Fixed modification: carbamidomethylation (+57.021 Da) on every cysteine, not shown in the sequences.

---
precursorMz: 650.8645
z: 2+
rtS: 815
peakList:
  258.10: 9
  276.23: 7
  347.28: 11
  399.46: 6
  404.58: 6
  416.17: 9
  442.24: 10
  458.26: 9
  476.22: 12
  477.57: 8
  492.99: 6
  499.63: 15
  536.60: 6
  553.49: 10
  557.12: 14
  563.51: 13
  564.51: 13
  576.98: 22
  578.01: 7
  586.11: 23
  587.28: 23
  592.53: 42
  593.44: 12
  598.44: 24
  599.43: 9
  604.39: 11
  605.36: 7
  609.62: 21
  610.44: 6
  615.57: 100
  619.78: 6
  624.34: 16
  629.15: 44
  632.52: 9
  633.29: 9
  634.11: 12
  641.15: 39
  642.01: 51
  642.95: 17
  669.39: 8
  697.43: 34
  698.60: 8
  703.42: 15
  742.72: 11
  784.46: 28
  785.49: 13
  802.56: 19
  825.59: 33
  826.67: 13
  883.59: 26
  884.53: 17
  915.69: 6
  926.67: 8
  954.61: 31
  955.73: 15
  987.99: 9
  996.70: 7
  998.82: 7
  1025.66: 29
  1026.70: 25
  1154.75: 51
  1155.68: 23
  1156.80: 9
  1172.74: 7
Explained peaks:
276.23  y2
347.28  y3
458.26  y4-H2O or y8++
476.22  y4
598.44  b6
599.43  b6 13C
604.39  y5
642.01  precursor-H2O++
697.43  b7
698.60  b7 13C
703.42  y6
784.46  y7-H2O
802.56  y7
825.59  b8
826.67  b8 13C
915.69  y8
926.67  a9
954.61  b9
955.73  b9 13C
1025.66  b10
1154.75  b11
1155.68  b11 13C
Sequence: TGRAIVVQEAQ(+0.98)K [98%]
Modified residues: deamidation on Q11; Formula: C55H97N17O19; Monoisotopic mass: 1299.7147 Da; Error: -0.2 ppm; Backbone bonds with an ion: 8 of 11; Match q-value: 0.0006; From protein: Pyruvate dehydrogenase E1 component subunit beta (pdhB, P21882); Protein's organism: Bacillus subtilis; Observed mass: 1299.714 Da; Residues the ladder does not order: T1-A4

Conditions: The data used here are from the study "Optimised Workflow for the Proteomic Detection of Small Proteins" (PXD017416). organism=Bacillus subtilis subsp. subtilis str. 168. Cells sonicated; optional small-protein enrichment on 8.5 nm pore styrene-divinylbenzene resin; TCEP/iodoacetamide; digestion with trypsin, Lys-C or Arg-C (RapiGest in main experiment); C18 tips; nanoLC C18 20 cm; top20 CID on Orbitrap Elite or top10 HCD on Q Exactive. Sample details: strain: 168 trp+; material: cells (intracellular proteins); extract: Lys-C digest; method: LTQ Orbitrap Elite, CID. Protein digestion was performed with trypsin. For these spectra the fragmentation method was CID. Fragment m/z values are accurate only to about 0.5.